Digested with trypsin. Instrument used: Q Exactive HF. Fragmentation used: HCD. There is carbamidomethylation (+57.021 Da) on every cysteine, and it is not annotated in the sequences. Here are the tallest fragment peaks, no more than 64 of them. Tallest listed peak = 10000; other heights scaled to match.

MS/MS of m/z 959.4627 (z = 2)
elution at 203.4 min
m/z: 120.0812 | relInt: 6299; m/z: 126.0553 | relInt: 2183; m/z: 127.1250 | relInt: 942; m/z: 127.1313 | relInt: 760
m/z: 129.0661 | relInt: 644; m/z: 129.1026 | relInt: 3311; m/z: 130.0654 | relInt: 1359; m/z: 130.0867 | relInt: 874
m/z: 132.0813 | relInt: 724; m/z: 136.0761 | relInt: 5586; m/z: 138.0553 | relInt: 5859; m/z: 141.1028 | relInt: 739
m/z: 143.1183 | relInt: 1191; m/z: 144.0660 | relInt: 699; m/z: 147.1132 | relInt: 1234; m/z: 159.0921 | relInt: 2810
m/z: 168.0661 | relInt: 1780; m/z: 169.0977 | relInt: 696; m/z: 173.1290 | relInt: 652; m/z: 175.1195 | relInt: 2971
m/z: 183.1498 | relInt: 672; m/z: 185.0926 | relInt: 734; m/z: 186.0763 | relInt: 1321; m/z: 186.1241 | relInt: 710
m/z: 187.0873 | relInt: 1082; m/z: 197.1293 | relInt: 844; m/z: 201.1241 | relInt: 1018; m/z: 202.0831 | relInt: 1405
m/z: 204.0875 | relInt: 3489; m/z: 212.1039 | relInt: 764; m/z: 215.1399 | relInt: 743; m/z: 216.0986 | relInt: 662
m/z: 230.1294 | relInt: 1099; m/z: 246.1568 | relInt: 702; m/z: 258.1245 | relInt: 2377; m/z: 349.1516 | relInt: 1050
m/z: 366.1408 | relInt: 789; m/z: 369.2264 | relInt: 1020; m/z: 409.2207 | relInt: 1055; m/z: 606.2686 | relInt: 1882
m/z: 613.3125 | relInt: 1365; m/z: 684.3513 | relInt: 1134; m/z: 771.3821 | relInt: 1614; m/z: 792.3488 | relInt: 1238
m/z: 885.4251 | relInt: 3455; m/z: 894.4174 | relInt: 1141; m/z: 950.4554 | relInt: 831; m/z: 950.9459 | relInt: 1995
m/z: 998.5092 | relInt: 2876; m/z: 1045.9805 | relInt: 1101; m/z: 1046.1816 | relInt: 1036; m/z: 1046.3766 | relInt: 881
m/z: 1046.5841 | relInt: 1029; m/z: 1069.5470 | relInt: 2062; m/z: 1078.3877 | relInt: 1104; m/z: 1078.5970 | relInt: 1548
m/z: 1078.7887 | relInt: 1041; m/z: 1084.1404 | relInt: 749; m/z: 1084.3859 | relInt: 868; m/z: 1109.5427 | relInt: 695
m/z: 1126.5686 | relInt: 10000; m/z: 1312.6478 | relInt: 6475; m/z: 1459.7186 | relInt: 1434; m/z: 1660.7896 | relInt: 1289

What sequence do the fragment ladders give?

From precursor m/z 959.4627 and charge 2+, the neutral mass comes to 1916.911 Da.

The y-ion series, read from the C-terminus, with a start of 19.018 (water plus a proton):
y1 175.1195: +156.1017 = R
y2 246.1568: +71.0373 = A
y3 409.2207: +163.0639 = Y
y5 613.3125: +204.0918 = a gap that fits F + G (order open)
y6 684.3513: +71.0388 = A
y7 771.3821: +87.0308 = S
y8 885.4251: +114.0430 = N
y9 998.5092: +113.0841 = L/I
y10 1069.5470: +71.0378 = A
y11 1126.5686: +57.0216 = G
y12 1312.6478: +186.0792 = W
y13 1459.7186: +147.0708 = F
y15 1660.7896: +201.0710 = a gap that fits N + S (order open)
Step from the final y ion to the whole peptide (MH+): 257.13 = a gap that fits A + W, or E + K (order open)

b ladder as read from the N-terminus, with a proton (1.007) as the base:
b2 258.1245: +257.1172 = a gap that fits A + W, or E + Q (order open)
b ion 606.2686: +348.1441 = a gap that this step does not resolve
b ion 792.3488: +186.0802 = W

Sequence with mass gaps: {257.1172}{201.0710}FWGALNSA{204.0918}YAR. I and L are not distinguished.

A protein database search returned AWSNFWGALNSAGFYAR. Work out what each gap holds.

- AW: calculated 257.116, observed 257.1172
- SN: calculated 201.075, observed 201.0710
- GF: calculated 204.090, observed 204.0918
The peptide's calculated mass is 1916.896 Da.

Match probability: 0.99
Peak labels:
y11 1126.57
y12 1312.65
Imm-F 120.08
Imm-Y 136.08
y8 885.43
y1 175.12
y9 998.51
Imm-W 159.09
b2 258.12
y10 1069.55
prec-NH3^2 950.95
b5 606.27
y7 771.38
y13 1459.72
internal SN 202.08
y5 613.31
y15 1660.79
b6 792.35
y6 684.35
a2 230.13
y3 409.22
internal SNF 349.15
prec-H2O^2 950.46
y2 246.16
y11-NH3 1109.54
internal SAG 216.10
internal GA 129.07